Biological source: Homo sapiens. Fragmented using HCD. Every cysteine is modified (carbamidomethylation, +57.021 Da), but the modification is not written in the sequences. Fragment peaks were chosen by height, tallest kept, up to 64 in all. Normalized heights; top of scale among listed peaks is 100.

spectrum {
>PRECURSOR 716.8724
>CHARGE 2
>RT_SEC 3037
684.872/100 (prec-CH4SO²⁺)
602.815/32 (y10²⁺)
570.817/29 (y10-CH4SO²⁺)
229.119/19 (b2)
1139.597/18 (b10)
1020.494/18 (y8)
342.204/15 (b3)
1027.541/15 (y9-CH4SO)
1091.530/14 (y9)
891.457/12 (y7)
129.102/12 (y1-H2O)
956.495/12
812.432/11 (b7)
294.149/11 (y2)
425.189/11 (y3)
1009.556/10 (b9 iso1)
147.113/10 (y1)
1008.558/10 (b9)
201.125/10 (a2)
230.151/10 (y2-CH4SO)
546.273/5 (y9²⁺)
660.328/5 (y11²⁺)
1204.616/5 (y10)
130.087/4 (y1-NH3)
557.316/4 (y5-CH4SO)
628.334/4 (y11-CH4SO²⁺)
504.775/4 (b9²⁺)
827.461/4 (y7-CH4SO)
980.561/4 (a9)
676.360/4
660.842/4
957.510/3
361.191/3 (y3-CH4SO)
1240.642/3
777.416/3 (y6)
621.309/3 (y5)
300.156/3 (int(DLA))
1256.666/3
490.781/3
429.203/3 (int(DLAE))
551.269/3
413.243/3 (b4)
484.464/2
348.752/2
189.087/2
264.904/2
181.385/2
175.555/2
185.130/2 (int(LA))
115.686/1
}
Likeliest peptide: LDLAENRPVMM[Oxidation]K, 99%
PTMs: oxidation on M11
Protein match: Protein tyrosine phosphatase domain-containing protein 1 (PTPDC1, A2A3K4)
Species: Homo sapiens
Residues whose order the peaks leave open: P8-V9